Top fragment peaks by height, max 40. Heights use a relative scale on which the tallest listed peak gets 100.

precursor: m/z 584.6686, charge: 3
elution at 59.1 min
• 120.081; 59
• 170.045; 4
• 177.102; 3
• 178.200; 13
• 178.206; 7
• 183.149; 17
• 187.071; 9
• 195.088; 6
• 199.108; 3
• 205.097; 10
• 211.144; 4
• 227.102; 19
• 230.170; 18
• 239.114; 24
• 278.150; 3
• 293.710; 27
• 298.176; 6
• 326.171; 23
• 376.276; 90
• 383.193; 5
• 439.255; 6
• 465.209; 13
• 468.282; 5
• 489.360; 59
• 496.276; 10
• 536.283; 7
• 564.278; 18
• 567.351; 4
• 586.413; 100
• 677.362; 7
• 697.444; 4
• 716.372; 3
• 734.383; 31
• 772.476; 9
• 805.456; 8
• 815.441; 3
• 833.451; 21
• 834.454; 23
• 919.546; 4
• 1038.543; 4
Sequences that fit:
* THPEVIGVFGEPLK[TMT6plex] - 0.99
Mods: a TMT 6/10/11-plex tag on K14 | Elemental formula: C79[13C]4H131N18[15N]O22 | Theoretical neutral mass: 1750.9821 Da | Matched intensity: 92% | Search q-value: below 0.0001 | Protein: Mitochondrial import inner membrane translocase subunit Tim21 (Timm21, Q8CCM6) | Position in protein: 149-162
Ion assignments:
• 120.081; 59 immonium F
• 170.045; 4 ?
• 177.102; 3 internal FG-CO
• 178.200; 13 ?
• 178.206; 7 ?
• 183.149; 17 internal PL-CO
• 187.071; 9 internal GE
• 195.088; 6 ?
• 199.108; 3 internal PE-CO
• 205.097; 10 internal FG
• 211.144; 4 internal PL
• 227.102; 19 internal PE
• 230.170; 18 cleaved tag
• 239.114; 24 b2
• 278.150; 3 ?
• 293.710; 27 y3++
• 298.176; 6 ?
• 326.171; 23 internal PEV
• 376.276; 90 y1
• 383.193; 5 ?
• 439.255; 6 internal PEVI
• 465.209; 13 b4
• 468.282; 5 ?
• 489.360; 59 y2
• 496.276; 10 internal PEVIG
• 536.283; 7 a5
• 564.278; 18 b5
• 567.351; 4 ?
• 586.413; 100 y3
• 677.362; 7 b6
• 697.444; 4 y4-H2O
• 716.372; 3 b7-H2O
• 734.383; 31 b7
• 772.476; 9 y5
• 805.456; 8 a8
• 815.441; 3 b8-H2O
• 833.451; 21 b8
• 834.454; 23 b8 isotope
• 919.546; 4 y6
• 1038.543; 4 ?

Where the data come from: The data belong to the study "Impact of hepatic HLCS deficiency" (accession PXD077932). Sample: Mus musculus. Experimental condition: run type: fraction series; material: liver; genotype: Hlcs floxed; time: 24 h fasted; tmt mix: eGFP-injected control and iCre-injected Hlcs liver knockout; fraction: 13. The enzyme used for digestion was trypsin. These are HCD spectra acquired on Orbitrap Fusion Lumos.